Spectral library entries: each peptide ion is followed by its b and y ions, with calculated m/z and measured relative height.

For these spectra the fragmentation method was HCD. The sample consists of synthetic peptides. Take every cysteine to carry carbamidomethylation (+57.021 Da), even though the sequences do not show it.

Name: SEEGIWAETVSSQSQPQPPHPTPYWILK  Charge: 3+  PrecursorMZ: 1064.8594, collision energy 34
217.082,1000 b_2
1348.741,881 y_11
147.113,859 y_1
1573.853,524 y_13
1017.577,502 y_8
403.146,471 b_4
674.874,387 y_11 2+
260.197,380 y_2
346.124,274 b_3
702.309,244 b_6
819.476,226 y_6
1154.636,226 y_9
1251.688,208 y_10
773.346,205 b_7
373.281,187 y_3

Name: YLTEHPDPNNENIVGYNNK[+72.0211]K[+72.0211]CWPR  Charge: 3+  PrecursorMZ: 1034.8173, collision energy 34
272.172,1000 y_2
175.119,593 y_1
1424.608,545 b_12
856.384,534 b_7
458.251,349 y_3
644.304,329 b_5
1466.684,303 y_10
1537.692,273 b_13
1310.565,239 b_11
769.350,238 b_13 2+
1067.479,214 b_9
1181.522,195 b_10
277.155,183 b_2
1636.760,181 b_14
712.807,172 b_12 2+
591.265,155 b_10 2+
655.786,132 b_11 2+
378.202,49 b_3
507.245,47 b_4

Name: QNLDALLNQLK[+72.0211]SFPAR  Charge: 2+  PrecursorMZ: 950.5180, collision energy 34
1132.611,1000 y_9
1245.695,967 y_10
343.209,652 y_3
1358.779,501 y_11
577.309,457 y_5
777.425,405 y_6
243.109,398 b_2
1429.816,362 y_12
1544.843,348 y_13
890.509,313 y_7
1018.568,281 y_8
175.119,260 y_1
490.277,229 y_4
356.193,196 b_3
1657.927,153 y_14
542.257,112 b_5
655.341,88 b_6
471.220,84 b_4
768.425,44 b_7
246.156,25 y_2
779.417,22 b_13 2+
623.351,16 y_10 2+
1771.970,15 y_15
882.468,12 b_8

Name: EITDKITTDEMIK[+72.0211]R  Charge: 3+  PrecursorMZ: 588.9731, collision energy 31
964.477,1000 y_7
1065.525,430 y_8
619.360,380 y_4
863.429,371 y_6
748.402,368 y_5
175.119,342 y_1
488.319,303 y_3
375.235,140 y_2
533.266,64 y_8 2+
482.742,55 y_7 2+
244.663,18 y_3 2+
344.182,15 b_3
243.134,10 b_2
401.221,10 b_7 2+
374.705,7 y_5 2+
509.259,6 b_9 2+

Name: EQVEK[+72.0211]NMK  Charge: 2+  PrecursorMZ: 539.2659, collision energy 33
721.355,1000 y_5
820.423,976 y_6
592.312,704 y_4
392.196,420 y_3
258.108,239 b_2
147.113,223 y_1
278.153,166 y_2
410.715,52 y_6 2+
357.177,27 b_3
361.181,22 y_5 2+
948.482,13 y_7

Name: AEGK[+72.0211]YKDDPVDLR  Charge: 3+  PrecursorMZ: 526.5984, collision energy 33
288.203,1000 y_2
599.351,776 y_5
689.354,449 y_11 2+
201.087,269 b_2
829.405,239 y_7
403.230,217 y_3
1120.563,154 y_9
957.500,143 y_8
175.119,133 y_1
300.179,128 y_5 2+
714.378,115 y_6
753.875,106 y_12 2+
502.298,98 y_4
560.785,88 y_9 2+
979.437,85 b_8
479.254,57 y_8 2+
660.843,56 y_10 2+
458.225,26 b_4
258.108,24 b_3
864.410,19 b_7
490.222,12 b_8 2+
357.693,7 y_6 2+
538.748,6 b_9 2+
415.206,5 y_7 2+

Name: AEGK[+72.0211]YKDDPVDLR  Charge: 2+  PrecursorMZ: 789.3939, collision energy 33
288.203,1000 y_2
599.351,718 y_5
175.119,311 y_1
1120.563,246 y_9
979.437,224 b_8
829.405,194 y_7
957.500,188 y_8
689.354,153 y_11 2+
714.378,153 y_6
1290.585,144 b_11
458.225,130 b_4
201.087,96 b_2
864.410,64 b_7
403.230,36 y_3
1377.701,35 y_11
621.288,30 b_5
753.875,30 y_12 2+
660.843,27 y_10 2+
560.785,25 y_9 2+
1175.558,23 b_10
258.108,16 b_3

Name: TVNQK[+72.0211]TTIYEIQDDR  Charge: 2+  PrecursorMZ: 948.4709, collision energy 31
938.421,1000 y_7
175.119,984 y_1
1253.601,873 y_10
443.225,621 b_4
1152.553,521 y_9
1051.505,420 y_8
646.315,415 y_5
290.146,349 y_2
201.123,342 b_2
533.231,342 y_4
1453.717,284 y_11
775.358,283 y_6
405.173,200 y_3
643.341,188 b_5
744.389,103 b_6
315.166,98 b_3
727.362,79 y_11 2+
526.256,79 y_8 2+
1695.818,72 y_13
848.413,72 y_13 2+
1581.776,20 y_12
958.520,18 b_8
1363.710,14 b_11
861.415,14 b_14 2+
746.388,11 b_12 2+
627.304,10 y_10 2+
791.391,9 y_12 2+

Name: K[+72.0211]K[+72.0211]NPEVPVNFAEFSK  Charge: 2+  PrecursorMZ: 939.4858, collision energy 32
401.239,1000 b_2
1038.526,836 y_9
515.282,735 b_3
1363.689,522 y_12
1477.732,211 y_13
147.113,147 y_1
381.213,136 y_3
234.145,133 y_2
741.378,118 b_5
1137.594,116 y_10
581.293,111 y_5
842.404,111 y_7
510.256,107 y_4
840.446,83 b_6
728.361,59 y_6
1266.636,42 y_11
612.335,40 b_4
469.253,35 b_7 2+
941.473,25 y_8
649.343,17 b_10 2+
1036.567,9 b_8
749.383,6 b_12 2+
1150.610,4 b_9

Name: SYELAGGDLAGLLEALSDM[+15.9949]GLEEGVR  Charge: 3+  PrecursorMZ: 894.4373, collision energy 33
251.103,1000 b_2
1108.494,954 y_10
175.119,924 y_1
380.145,791 b_3
331.209,688 y_3
589.294,448 y_5
759.400,417 y_7
1221.578,370 y_11
906.420,359 b_9
906.435,359 y_8
460.251,330 y_4
1021.462,303 y_9
1292.615,293 y_12
1421.658,274 y_13
493.229,196 b_4
1534.742,169 y_14
1147.563,167 b_12
702.378,159 y_6
1034.479,131 b_11
564.266,126 b_5
1704.847,121 y_16
274.187,63 y_2
678.309,58 b_7
1260.647,51 b_13

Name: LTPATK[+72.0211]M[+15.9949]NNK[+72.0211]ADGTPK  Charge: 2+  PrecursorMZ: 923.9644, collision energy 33
244.166,1000 y_2
816.898,895 y_14 2+
1016.501,314 y_9
1163.536,301 y_10
402.235,232 y_4
588.299,203 y_6
517.262,194 y_5
147.113,154 y_1
1464.700,139 y_12
788.415,137 y_7
902.458,130 y_8
215.139,128 b_2
1363.652,125 y_11
768.372,87 y_13 2+
682.330,83 y_11 2+
1632.790,69 y_14
732.854,60 y_12 2+
383.229,45 b_4
345.213,44 y_3

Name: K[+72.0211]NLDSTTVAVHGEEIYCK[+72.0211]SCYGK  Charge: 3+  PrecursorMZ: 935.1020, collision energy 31
315.166,1000 b_2
147.113,549 y_1
1188.528,391 y_20 2+
1302.091,337 y_22 2+
428.250,333 b_3
1245.070,191 y_21 2+
777.376,180 b_14 2+
543.277,156 b_4
851.864,153 y_13 2+
367.198,122 y_3
1329.097,120 b_22 2+
1101.579,110 b_10
1219.054,105 b_20 2+
204.134,95 y_2
1250.554,62 y_9
1666.828,40 b_15
1565.661,26 y_12
986.451,14 y_16 2+